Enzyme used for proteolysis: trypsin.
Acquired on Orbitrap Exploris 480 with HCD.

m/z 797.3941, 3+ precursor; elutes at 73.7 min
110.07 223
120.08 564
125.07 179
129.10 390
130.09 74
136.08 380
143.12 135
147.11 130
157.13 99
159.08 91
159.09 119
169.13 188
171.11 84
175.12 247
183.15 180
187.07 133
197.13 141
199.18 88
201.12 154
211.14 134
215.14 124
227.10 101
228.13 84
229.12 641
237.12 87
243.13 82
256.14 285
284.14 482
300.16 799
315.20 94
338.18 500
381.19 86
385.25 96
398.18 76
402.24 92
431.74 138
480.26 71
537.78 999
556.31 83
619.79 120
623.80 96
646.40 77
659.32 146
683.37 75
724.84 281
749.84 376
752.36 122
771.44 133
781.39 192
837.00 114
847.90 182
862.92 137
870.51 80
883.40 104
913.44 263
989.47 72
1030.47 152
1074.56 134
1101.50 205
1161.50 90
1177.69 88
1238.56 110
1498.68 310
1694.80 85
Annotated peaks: 300.16 is b3, 229.12 is b2, 120.08 is imm. F, 338.18 is y2, 284.14 is int. PW, 136.08 is imm. Y, 749.84 is y12^2, 1498.68 is y12, 256.14 is int. PW-CO, 175.12 is y1, 110.07 is imm. H, 1101.50 is y9, 169.13 is int. PV-CO, 847.90 is y14^2, 183.15 is int. LP-CO, 201.12 is a2, 1030.47 is y8, 197.13 is int. PV, 211.14 is int. LP, 187.07 is int. DA, 215.14 is int. EI-CO, 752.36 is y6, 619.79 is y10^2, 159.09 is imm. W, 1238.56 is y10, 883.40 is y7, 159.08 is int. DA-CO, 381.19 is int. PWP, 1694.80 is y14, 243.13 is int. EI, 398.18 is int. PYH, 989.47 is y16^2, 480.26 is int. PWPV
Peptide call: LDALPWPVPYHAFMGEIDYR
P(correct): 99%
Not ruled out: none in contention
Cleavages seen: 12 of 19 | Measured neutral mass: 2389.160 Da | Order not fixed by the main ion series: L1-D2, P5-W6, P7-V8, P9-Y10, G15-D18